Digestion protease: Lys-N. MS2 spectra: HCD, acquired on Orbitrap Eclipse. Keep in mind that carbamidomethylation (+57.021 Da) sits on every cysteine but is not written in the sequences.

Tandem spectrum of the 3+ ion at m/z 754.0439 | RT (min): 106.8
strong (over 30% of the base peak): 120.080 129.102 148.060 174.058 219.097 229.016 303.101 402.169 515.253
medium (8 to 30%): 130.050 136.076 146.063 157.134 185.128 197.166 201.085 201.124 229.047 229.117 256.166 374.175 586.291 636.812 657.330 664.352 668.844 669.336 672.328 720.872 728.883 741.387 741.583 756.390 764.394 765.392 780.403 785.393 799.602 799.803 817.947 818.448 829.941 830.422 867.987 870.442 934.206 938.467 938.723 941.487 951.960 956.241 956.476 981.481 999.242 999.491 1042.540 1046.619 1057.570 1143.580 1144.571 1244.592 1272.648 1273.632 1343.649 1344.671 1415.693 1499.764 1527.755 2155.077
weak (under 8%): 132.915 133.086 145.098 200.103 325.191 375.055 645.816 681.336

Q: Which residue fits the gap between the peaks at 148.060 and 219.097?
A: Between the peaks lies a gap of 71.037, matching alanine (A), for which the residue mass is 71.037.

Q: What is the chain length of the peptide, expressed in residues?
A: A total of 20 residues.

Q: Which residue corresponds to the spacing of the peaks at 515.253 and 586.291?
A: The gap is 71.038, which matches alanine (A), residue mass 71.037.

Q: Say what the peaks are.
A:
y1 148.060
y2 219.097
y9 1057.570
y11 1272.648
b1 174.058
b2 303.101
b3 402.169
b4 515.253
b5 586.291
b6 657.330
y1-H2O 130.050
y2-H2O 201.085
a1 146.063
a3 374.175
LAA internal 256.166

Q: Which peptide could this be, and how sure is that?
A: [Acetyl]-MEVLAAETTSQQERLQAIAE (firm)

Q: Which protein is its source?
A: Paralemmin-1 (PALM, O75781), residues 1 to 20.

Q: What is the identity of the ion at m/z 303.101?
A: m/z 303.101 corresponds to b2, i.e. the first 2 residues (ME), charge 1+.